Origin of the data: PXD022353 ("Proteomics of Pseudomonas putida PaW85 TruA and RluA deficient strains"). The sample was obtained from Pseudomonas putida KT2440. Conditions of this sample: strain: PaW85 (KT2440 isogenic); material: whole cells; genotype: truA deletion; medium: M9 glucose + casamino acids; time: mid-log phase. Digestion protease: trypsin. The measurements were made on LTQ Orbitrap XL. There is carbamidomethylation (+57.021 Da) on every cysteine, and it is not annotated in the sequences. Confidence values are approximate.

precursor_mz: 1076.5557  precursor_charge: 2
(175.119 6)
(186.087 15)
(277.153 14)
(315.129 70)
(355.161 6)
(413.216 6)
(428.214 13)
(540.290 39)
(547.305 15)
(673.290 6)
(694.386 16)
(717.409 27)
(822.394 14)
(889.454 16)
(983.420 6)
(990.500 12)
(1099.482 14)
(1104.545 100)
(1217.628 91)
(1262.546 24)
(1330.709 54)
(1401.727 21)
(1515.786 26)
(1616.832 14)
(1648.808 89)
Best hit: IYASTTNALINTGDGIGMALR (confident)
Mods: none
Elemental formula: C92H154N26O31S
Theoretical neutral mass: 2151.0994 Da
Precursor error: -1.2 ppm
Bonds covered: 12 of 20
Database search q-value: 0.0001
Protein match: Succinate dehydrogenase flavoprotein subunit (sdhA, Q88FA7)
Residues: 211-231
Protein's organism: Pseudomonas putida
Order not shown by the fragments: I1-Y2, A3-T5, G13-D14, G15-I16, G17-L20
Fragment annotation:
(175.119 6) (y1)
(186.087 15) (internal NA)
(277.153 14) (b2)
(315.129 70) (none)
(355.161 6) (none)
(413.216 6) (none)
(428.214 13) (none)
(540.290 39) (none)
(547.305 15) (y5)
(673.290 6) (none)
(694.386 16) (none)
(717.409 27) (y7)
(822.394 14) (b8)
(889.454 16) (y9)
(983.420 6) (none)
(990.500 12) (y10)
(1099.482 14) (none)
(1104.545 100) (y11)
(1217.628 91) (y12)
(1262.546 24) (none)
(1330.709 54) (y13)
(1401.727 21) (y14)
(1515.786 26) (y15)
(1616.832 14) (y16)
(1648.808 89) (none)